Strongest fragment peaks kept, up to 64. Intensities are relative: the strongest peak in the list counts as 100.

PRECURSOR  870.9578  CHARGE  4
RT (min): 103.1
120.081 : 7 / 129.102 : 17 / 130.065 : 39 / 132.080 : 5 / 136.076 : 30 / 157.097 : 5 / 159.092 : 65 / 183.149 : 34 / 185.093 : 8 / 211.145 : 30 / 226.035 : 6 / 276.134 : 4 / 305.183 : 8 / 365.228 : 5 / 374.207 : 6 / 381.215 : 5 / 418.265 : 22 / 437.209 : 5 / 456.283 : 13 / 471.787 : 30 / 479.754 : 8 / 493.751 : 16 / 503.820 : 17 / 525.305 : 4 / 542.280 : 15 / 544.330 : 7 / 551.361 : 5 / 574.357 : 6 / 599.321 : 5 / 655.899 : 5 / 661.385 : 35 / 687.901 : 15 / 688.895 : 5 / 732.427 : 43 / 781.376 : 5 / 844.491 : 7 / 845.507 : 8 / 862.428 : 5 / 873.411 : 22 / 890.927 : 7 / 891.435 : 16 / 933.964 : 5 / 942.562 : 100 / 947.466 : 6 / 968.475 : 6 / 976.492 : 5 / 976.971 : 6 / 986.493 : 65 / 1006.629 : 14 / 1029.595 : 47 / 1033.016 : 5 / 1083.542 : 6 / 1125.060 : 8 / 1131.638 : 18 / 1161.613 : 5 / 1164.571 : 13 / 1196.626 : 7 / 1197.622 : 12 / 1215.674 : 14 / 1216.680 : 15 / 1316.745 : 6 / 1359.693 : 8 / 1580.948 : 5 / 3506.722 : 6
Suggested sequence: HKVESEYLPLYSNYGIGLTTWSPLASGVLTGK
Confidence: almost certain
Modifications: none
Elemental formula: C161H246N38O48
Calculated monoisotopic mass: 3479.7977 Da
Error: +1.3 ppm
Bond coverage: 19 of 31
From protein: Probable voltage-gated potassium channel subunit beta (LOC101265522, A0A3Q7JD46)
Taxon: Solanum lycopersicum
Marked peaks: y1-H2O (129.102), imm Y (136.076), int(GV) (157.097), imm W (159.092), int(LP-CO) (183.149), int(SP) (185.093), int(LP) (211.145), y3 (305.183), b3 (365.228), int(YLP) (374.207), y4 (418.265), b7^2 (437.209), y10^2 (471.787), b8^2 (493.751), int(PLASGV) (525.305), b9^2 (542.280), y6 (574.357), y7 (661.385), y8 (732.427), y9 (845.507), b14^2 (862.428), b7 (873.411), b15^2 (890.927), y10 (942.562), b16^2 (947.466), b8-H2O (968.475), b8 (986.493), y11 (1029.595), b9 (1083.542), b20-NH3^2 (1125.060), b10 (1196.626), y12 (1215.674), y12 iso1 (1216.680), y13 (1316.745), b11 (1359.693)

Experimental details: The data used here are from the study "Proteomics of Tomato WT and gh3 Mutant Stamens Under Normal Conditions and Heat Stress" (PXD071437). The sample derives from Solanum lycopersicum. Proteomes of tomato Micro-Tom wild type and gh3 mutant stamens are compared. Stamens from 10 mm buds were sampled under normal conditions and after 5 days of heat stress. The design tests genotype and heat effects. Conditions of this sample: strain: Micro-Tom; material: stamens from 10 mm floral buds. Proteins were subjected to digestion with trypsin. What were the spectra measured on? Q Exactive.